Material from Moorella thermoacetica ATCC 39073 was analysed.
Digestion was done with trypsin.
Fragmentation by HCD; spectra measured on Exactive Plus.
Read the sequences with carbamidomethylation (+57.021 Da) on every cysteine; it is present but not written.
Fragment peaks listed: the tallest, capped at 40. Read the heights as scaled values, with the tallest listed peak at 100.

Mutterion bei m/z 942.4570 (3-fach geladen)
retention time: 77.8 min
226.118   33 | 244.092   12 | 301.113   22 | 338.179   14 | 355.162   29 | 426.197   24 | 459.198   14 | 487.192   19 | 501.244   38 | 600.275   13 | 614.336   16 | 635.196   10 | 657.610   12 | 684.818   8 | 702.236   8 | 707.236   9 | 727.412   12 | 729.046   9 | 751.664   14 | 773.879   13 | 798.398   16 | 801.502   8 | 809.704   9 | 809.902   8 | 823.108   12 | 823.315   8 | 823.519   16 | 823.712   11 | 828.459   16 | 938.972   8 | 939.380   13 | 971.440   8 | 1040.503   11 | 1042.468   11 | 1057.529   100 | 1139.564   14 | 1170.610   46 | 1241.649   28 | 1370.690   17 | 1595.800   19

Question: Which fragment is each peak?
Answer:
| m/z | ion |
|---|---|
| 226.118 | internal PQ |
| 244.092 | b2 |
| 301.113 | b3 |
| 338.179 | y2 |
| 355.162 | internal PQE |
| 426.197 | internal PQEA |
| 459.198 | a4 |
| 487.192 | b4 |
| 501.244 | y3 |
| 600.275 | b5 |
| 727.412 | y5 |
| 798.398 | y13^2 |
| 828.459 | y6 |
| 971.440 | b8 |
| 1040.503 | y8-NH3 |
| 1042.468 | b9 |
| 1057.529 | y8 |
| 1170.610 | y9 |
| 1241.649 | y10 |
| 1370.690 | y11 |
| 1595.800 | y13 |

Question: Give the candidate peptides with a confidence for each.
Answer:
1. DQGWIQGWASTPQEALDNTLIYYR	almost certain, 99%